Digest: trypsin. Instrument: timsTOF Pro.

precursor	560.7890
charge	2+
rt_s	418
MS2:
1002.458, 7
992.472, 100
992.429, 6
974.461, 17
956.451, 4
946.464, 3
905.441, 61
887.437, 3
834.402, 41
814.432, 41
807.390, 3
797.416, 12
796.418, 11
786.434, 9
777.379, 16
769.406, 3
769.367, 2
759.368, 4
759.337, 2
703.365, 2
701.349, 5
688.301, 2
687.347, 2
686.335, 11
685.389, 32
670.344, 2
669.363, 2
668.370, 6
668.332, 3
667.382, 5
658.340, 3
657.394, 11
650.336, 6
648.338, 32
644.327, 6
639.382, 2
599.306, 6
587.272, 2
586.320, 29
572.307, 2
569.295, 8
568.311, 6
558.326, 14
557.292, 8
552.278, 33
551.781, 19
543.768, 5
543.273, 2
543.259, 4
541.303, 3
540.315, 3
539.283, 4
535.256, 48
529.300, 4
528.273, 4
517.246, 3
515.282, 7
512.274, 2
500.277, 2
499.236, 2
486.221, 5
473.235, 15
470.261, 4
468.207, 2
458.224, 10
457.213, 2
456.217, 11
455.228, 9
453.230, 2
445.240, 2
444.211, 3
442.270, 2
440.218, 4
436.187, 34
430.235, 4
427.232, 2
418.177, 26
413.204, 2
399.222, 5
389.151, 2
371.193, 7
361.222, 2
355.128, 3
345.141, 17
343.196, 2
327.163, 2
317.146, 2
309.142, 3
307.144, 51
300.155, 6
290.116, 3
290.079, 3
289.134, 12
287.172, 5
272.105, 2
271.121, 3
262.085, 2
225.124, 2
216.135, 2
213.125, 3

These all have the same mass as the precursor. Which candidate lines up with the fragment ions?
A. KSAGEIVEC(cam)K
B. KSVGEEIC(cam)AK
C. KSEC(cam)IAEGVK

A: KSAGEIVEC(cam)K. b and y ion matches: 16 for A, 5 for B and 5 for C.

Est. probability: 99%
Assigned peaks:
992.472,y9
905.441,y8
307.144,y2
535.256,y4
834.402,y7
814.432,b8
436.187,y3
552.278,prec-NH3 2+
648.338,y5
685.389,b7
586.320,b6
418.177,y3-H2O
551.781,prec-H2O 2+
345.141,int SAGE
974.461,b9
777.379,y6
473.235,b5
558.326,a6
289.134,y2-H2O
657.394,a7
796.418,b8-H2O
786.434,a8
455.228,b5-H2O
569.295,b6-NH3
371.193,int AGEI
568.311,b6-H2O
300.155,int GEI
287.172,b3
667.382,b7-H2O
399.222,int GEIV
956.451,b9-H2O
759.368,y6-H2O
290.079,int EC(cam)
887.437,y8-H2O
517.246,y4-H2O
946.464,a9
290.116,y2-NH3
445.240,a5
343.196,b7 2+
327.163,b4-NH3
389.151,int VEC(cam)
262.085,int EC(cam)-CO
216.135,b2